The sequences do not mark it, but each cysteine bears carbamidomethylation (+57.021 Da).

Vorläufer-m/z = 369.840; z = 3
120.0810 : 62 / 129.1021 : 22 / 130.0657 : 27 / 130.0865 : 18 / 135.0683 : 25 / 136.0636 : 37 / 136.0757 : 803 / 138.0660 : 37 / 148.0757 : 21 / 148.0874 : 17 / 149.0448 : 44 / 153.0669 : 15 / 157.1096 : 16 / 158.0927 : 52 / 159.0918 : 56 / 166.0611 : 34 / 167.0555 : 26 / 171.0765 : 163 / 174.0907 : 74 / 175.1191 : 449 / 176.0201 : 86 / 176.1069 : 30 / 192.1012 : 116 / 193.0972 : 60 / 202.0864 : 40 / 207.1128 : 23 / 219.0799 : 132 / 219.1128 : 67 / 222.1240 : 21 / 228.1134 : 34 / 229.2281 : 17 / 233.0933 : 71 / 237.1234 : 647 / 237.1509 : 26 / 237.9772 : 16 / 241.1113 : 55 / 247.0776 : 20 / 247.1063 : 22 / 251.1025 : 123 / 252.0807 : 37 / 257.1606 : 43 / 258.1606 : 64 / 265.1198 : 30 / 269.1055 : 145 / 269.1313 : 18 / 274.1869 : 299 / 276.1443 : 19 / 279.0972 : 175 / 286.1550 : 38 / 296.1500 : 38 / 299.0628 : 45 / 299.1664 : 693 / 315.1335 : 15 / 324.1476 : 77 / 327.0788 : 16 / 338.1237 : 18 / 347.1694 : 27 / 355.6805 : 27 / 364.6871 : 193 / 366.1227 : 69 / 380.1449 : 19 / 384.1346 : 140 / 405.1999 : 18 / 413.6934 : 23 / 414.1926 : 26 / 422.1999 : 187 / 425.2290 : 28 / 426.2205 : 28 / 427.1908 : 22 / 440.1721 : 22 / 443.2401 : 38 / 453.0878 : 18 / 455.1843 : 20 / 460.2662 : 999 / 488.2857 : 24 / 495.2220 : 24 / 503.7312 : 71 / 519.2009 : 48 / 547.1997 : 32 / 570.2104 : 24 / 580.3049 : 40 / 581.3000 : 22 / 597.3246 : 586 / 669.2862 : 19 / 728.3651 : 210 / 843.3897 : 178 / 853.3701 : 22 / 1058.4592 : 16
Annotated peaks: 175.1191 y1 | 274.1869 y2 | 460.2662 y3 | 597.3246 y4 | 299.1664 y4++ | 728.3651 y5 | 364.6871 y5++ | 279.0972 b2 | 380.1449 b3 | 157.1096 y1-H2O | 158.0927 y1-NH3 | 257.1606 y2-NH3 | 443.2401 y3-NH3 | 222.1240 y3-NH3++ | 251.1025 a2 | 233.0933 internal-TM | 237.1234 internal-YT-CO | 241.1113 internal-MH-CO | 247.1063 internal-YT-H2O | 258.1606 internal-WV-CO | 265.1198 internal-YT | 269.1055 internal-MH | 286.1550 internal-WV | 296.1500 internal-HW-CO | 324.1476 internal-HW | 455.1843 internal-MHW | 136.0757 imm. Y | 159.0918 imm. W
Putative peptide: DYTMHWVR
Probability: 99%
Calculated monoisotopic mass: 1106.4967 Da
Backbone bonds with an ion: 6 of 7
Source protein: Immunoglobulin heavy variable 3-43 (IGHV3-43, A0A0B4J1X8)
Residues: 50-57
Precursor neutral mass: 1106.498 Da
Termini: one end was not made by the enzyme

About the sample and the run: The specimen is from Homo sapiens. Serum diluted in 8 M urea, reduced (DTT), alkylated (IAA), trypsin digested, SepPak desalted; 500 ng on EASY-nLC 1200 with 40 cm C18 column, Q Exactive HF, data-dependent top-15 HCD. Sample details: material: cord blood serum; clinical group: HLA-conferred type 1 diabetes risk; time: birth. Digestion of the proteins employed trypsin. The fragmentation method was HCD, and the measurements were made on Q Exactive HF.